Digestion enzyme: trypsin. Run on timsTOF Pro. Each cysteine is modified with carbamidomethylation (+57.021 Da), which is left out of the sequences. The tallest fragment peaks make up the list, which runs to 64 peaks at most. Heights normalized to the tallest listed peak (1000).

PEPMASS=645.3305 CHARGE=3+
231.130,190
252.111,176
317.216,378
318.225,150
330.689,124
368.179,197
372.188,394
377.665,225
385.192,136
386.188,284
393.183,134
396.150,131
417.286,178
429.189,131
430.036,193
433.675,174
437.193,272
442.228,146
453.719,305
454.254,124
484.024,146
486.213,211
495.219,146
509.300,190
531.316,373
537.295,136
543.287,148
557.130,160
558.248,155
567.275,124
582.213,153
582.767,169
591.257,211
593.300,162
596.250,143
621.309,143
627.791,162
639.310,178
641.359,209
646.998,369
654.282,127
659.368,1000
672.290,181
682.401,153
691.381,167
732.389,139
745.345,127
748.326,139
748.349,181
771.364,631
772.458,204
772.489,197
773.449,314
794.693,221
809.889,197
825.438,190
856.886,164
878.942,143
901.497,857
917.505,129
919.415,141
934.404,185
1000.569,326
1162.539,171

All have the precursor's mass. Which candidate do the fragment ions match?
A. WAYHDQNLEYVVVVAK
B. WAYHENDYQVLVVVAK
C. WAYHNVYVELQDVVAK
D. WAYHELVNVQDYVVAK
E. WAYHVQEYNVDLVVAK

C
The b and y ions that match come to 2 for A, 2 for B, 12 for C, 2 for D and 3 for E.

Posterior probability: 99%
Peak identities: 317.22 y_3 | 377.67 b_6-NH3++ | 386.19 b_6++ | 442.23 internal-QDVV | 486.21 internal-AYHN | 531.32 y_5 | 558.25 b_4 | 641.36 y_6-H2O | 654.28 b_5-H2O | 659.37 y_6 | 672.29 b_5 | 771.36 b_6 | 772.46 y_7 | 901.50 y_8 | 934.40 b_7 | 1000.57 y_9 | 1162.54 b_9